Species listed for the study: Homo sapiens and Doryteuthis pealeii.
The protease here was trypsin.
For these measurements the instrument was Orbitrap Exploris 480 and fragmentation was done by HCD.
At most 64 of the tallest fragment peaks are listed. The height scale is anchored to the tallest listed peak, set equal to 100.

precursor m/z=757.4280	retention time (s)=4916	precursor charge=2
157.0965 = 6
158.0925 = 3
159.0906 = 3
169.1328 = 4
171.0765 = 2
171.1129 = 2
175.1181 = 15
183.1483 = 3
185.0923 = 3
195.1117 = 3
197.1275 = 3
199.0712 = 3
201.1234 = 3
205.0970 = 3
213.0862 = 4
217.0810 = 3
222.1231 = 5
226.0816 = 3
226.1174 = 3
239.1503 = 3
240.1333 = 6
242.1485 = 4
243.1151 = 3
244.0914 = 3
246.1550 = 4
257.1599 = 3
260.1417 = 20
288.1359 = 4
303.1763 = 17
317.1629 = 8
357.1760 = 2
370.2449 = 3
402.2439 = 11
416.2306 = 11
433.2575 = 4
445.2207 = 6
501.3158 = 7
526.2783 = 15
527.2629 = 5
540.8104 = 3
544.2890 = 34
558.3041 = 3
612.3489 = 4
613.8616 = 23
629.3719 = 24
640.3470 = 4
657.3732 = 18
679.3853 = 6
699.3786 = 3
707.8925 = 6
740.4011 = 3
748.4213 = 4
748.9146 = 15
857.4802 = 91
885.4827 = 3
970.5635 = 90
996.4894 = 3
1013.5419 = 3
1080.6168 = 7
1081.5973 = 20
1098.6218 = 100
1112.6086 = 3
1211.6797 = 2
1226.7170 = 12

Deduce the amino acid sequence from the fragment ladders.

The precursor ion (m/z 757.4280, charge 2+) has a neutral mass of 1512.841 Da.

y series, C-terminal end first, starting from the mass of water plus a proton (19.018):
y1 175.1181: +156.1003 = R
y2 246.1550: +71.0369 = A
y3 303.1763: +57.0213 = G
y4 402.2439: +99.0676 = V
y5 501.3158: +99.0719 = V
y6 629.3719: +128.0561 = Q
y8 857.4802: +228.1083 = a gap consistent with D + L/I, or E + V, or M + P
y9 970.5635: +113.0833 = L/I
y10 1098.6218: +128.0583 = Q
y11 1226.7170: +128.0952 = K
Going from the last y ion to the whole peptide (MH+): 287.13 = a gap consistent with M + R, or T + W

b series | from N-terminus | start H+ (1.007):
b(n) 157.0965: +156.0892 = a gap consistent with R, or G + V
b(n) 288.1359: +131.0394 = M
b(n) 416.2306: +128.0947 = K
b(n) 544.2890: +128.0584 = Q
b(n) 657.3732: +113.0842 = L/I
b(n) 885.4827: +228.1095 = a gap consistent with D + L/I, or E + V, or M + P
b(n) 1013.5419: +128.0592 = Q
b(n) 1112.6086: +99.0667 = V
b(n) 1211.6797: +99.0711 = V
Gap between the last b ion and the whole peptide (MH+, less water): 284.16 = a gap consistent with Q + R

Result: {156.0892}MKQL{228.1095}QVVGAR, incomplete where a mass is shown. L is written for L/I.

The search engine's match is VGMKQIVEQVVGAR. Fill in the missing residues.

VG weighs 156.090, for the gap of 156.0892.
VE weighs 228.111, for the gap of 228.1095.
Whole peptide: calculated 1512.845 Da, measured 1512.841.

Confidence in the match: high, 99%
Labelled peaks: b2 157.10, y1-NH3 158.09, y1 175.12, internal QI 242.15, y2 246.16, internal KQ 257.16, a3 260.14, b3 288.14, y3 303.18, internal GMK 317.16, internal VEQ 357.18, internal KQI 370.24, y4 402.24, b4 416.23, internal GMKQ 445.22, y5 501.32, b5-H2O 526.28, b5-NH3 527.26, y10-H2O(2+) 540.81, b5 544.29, y6-NH3 612.35, y11(2+) 613.86, y6 629.37, b6-NH3 640.35, b6 657.37, y12(2+) 679.39, y13-NH3(2+) 699.38, y13(2+) 707.89, y7-H2O 740.40, parent-H2O(2+) 748.42, parent-NH3(2+) 748.91, y8 857.48, b8 885.48, y9 970.56, b9 1013.54, y10-H2O 1080.62, y10-NH3 1081.60, y10 1098.62, b10 1112.61, b11 1211.68, y11 1226.72